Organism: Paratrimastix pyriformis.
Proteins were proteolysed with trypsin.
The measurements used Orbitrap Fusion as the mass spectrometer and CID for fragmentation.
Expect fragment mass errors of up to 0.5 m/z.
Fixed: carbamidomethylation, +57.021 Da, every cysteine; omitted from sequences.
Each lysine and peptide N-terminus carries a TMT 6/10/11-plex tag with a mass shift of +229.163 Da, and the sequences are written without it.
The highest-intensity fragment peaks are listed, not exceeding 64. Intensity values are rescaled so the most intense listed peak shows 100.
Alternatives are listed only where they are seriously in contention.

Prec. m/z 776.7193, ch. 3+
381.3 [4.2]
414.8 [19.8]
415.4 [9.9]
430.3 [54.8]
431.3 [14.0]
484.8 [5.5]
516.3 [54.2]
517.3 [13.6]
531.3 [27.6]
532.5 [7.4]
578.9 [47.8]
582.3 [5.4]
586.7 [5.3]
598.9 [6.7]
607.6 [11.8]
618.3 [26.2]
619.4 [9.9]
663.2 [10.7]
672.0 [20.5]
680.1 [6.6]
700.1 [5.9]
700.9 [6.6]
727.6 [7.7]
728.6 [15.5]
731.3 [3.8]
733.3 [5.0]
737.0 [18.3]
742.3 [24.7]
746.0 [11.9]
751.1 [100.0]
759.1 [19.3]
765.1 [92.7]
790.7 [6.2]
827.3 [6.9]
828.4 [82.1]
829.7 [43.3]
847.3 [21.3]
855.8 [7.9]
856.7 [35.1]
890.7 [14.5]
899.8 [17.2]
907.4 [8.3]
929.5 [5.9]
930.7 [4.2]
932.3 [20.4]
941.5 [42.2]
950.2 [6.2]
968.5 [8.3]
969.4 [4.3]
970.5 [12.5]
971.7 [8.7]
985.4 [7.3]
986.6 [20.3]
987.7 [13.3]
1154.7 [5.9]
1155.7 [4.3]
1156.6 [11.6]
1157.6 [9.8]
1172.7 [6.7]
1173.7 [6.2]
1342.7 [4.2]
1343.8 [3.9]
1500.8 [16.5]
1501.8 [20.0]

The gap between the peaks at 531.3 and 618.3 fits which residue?
The interval measures 87.0 and matches serine (S), residue mass 87.0.

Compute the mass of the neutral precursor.
2327.136 Da, calculated as (m/z − 1.00728) × 3.

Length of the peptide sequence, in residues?
It contains 22 residues.

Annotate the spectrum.
751.1 (b14++) | 828.4 (y8+) | 430.3 (y4+) | 516.3 (b4+) | 578.9 (b10++) | 531.3 (y5+) | 618.3 (y6+) | 672.0 (b12++) | 986.6 (y10+) | 414.8 (y8++) | 737.0 (y14++) | 899.8 (b17++) | 1500.8 (b14+) | 890.7 (b17-H2O++) | 431.3 (y4+ isotope) | 517.3 (b4+ isotope) | 987.7 (y10+ isotope) | 970.5 (b9+) | 607.6 (b11++) | 1156.6 (b10+) | 415.4 (b3+) | 619.4 (y6+ isotope) | 1157.6 (b10+ isotope) | 971.7 (b9+ isotope) | 968.5 (y10-H2O+) | 727.6 (b7+) | 532.5 (y5+ isotope) | 1172.7 (y12+) | 680.1 (y13++) | 1173.7 (y12+ isotope) | 950.2 (b18++) | 1154.7 (y12-H2O+) | 929.5 (y9+) | 586.7 (y12++) | 1155.7 (y12-H2O+ isotope) | 969.4 (y10-H2O+ isotope) | 1342.7 (b12+) | 930.7 (y9+ isotope) | 1343.8 (b12+ isotope) | 731.3 (y7+)

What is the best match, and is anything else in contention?
GGATPGGENWGEGTPLSTPTGR 99%